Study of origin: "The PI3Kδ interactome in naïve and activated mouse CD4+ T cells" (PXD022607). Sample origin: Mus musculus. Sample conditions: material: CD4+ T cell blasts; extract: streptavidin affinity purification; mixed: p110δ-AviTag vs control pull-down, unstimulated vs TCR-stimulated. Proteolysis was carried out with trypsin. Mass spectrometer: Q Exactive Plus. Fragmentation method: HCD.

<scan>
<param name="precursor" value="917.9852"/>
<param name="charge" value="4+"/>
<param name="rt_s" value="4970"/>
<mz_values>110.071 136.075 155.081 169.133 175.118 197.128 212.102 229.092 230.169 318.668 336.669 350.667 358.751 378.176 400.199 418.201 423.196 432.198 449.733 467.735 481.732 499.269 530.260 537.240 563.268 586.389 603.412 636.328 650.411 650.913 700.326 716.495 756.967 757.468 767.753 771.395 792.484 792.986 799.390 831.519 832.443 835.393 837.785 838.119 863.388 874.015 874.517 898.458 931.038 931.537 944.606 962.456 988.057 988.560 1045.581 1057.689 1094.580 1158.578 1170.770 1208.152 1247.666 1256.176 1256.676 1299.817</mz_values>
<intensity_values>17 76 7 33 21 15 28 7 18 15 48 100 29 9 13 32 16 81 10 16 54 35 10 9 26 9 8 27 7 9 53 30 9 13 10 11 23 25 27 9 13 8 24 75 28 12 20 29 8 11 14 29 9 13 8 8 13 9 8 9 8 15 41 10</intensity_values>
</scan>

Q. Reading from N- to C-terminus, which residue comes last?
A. Arginine (R)

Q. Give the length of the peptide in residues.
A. It has 29 residues.

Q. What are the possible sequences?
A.
#1 [+229.1629]-M[+15.9949]ADHYVPVPGGPNNNNYANVELILDIAK[+229.1629]R (high, 99%)

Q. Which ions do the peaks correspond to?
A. 110.071: Imm-H; 136.075: Imm-Y; 155.081: internal-PG; 169.133: internal-VP-CO; 175.118: y1; 197.128: internal-VP; 212.102: internal-PN; 229.092: internal-NN; 230.169: intact tag; 350.667: b4++; 358.751: y4++; 400.199: internal-HYV; 423.196: b5-H2O++; 432.198: b5++; 481.732: b6++; 499.269: b3-CH4SO; 530.260: b7++; 537.240: internal-PGGPNN; 563.268: b3; 586.389: y3-NH3; 603.412: y3; 636.328: b4-CH4SO; 650.411: y9++; 650.913: y9++ isotope; 700.326: b4; 716.495: y4; 756.967: y11++; 757.468: y11++ isotope; 792.484: y12++; 792.986: y12++ isotope; 799.390: b5-CH4SO; 831.519: y5; 835.393: a5; 837.785: y21+++; 863.388: b5; 874.015: y13++; 874.517: y13++ isotope; 898.458: b6-CH4SO; 931.038: y14++; 931.537: y14++ isotope; 944.606: y6; 962.456: b6; 988.057: y15++; 988.560: y15++ isotope; 1057.689: y7; 1094.580: b8-CH4SO; 1158.578: b8; 1170.770: y8; 1247.666: y21-NH3++; 1256.176: y21++; 1256.676: y21++ isotope; 1299.817: y9

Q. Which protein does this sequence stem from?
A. Acetyl-CoA carboxylase 1 (Acaca, Q5SWU9), residues 170 to 198.

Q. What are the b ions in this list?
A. b3, b4, b5, b6, b7 and b8.

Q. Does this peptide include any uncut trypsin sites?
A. 1, after K28.